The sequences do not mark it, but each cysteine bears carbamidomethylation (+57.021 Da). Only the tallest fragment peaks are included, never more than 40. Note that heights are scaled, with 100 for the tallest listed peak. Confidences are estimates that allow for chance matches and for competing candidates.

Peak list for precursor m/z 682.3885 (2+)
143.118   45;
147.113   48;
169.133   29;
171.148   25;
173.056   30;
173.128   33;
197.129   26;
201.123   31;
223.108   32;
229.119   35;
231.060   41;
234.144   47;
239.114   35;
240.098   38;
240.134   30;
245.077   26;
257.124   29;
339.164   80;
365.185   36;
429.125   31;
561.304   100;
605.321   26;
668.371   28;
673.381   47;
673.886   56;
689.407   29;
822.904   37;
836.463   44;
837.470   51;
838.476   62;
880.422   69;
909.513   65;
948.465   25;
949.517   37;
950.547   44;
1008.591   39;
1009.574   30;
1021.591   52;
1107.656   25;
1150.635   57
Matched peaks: 147.113: y1 +K, 668.371: y5, 838.476: y7 +GI, 909.513: y8 +A, 1008.591: y9 +V, 1107.656: y10 +V, 257.124: b2 +QQ, 239.114: b2-H2O, 240.098: b2-NH3, 339.164: b3-NH3, 673.381: precursor-H2O²⁺, 673.886: precursor-NH3²⁺
Top candidate: QQVVAGINFFIK
Est. probability: 0.99
Mods: none
Calculated mass: 1362.7660 Da
Mass error: -2.6 ppm
Intensity explained: 33%
Backbone bonds with an ion: 6 of 11
Observed mass: 1362.762 Da

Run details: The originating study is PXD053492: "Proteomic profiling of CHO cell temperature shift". Sample: Cricetulus griseus. Conditions of this sample: strain: CHO-K1 (monoclonal antibody producing); material: cells; medium: SFM-II; treatment: temperature shift to 31 °C. Protein cleavage by trypsin. Setup: Orbitrap Eclipse, HCD.